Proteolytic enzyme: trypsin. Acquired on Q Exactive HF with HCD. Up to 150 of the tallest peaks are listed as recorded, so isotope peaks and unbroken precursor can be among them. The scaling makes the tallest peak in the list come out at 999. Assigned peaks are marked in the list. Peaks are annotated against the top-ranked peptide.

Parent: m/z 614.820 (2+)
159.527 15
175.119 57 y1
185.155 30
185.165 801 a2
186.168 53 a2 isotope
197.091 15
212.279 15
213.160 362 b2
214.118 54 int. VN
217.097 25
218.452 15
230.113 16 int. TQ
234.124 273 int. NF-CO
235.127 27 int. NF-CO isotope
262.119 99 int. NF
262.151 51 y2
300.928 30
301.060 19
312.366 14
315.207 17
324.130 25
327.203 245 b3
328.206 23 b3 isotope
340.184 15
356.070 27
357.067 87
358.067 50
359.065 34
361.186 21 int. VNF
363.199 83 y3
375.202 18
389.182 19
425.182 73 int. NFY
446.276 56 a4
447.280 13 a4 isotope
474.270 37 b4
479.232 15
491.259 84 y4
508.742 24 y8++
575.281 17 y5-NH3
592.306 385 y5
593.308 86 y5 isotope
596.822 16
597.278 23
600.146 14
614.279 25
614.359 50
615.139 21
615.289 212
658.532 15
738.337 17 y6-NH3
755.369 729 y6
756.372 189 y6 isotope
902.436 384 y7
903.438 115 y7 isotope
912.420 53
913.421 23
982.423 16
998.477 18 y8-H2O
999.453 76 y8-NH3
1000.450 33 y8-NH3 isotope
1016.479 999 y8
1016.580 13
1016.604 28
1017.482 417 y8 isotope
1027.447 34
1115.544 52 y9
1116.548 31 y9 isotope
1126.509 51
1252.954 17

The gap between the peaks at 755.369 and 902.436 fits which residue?
The step is 147.067; phenylalanine (F) has residue mass 147.068 and matches it.

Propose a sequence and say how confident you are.
LVNFYTQTSR (99%)

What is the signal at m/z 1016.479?
The annotation at m/z 1016.479 is y8, which stands for the last 8 residues (NFYTQTSR), charge 1+.

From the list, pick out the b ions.
b2, b3 and b4.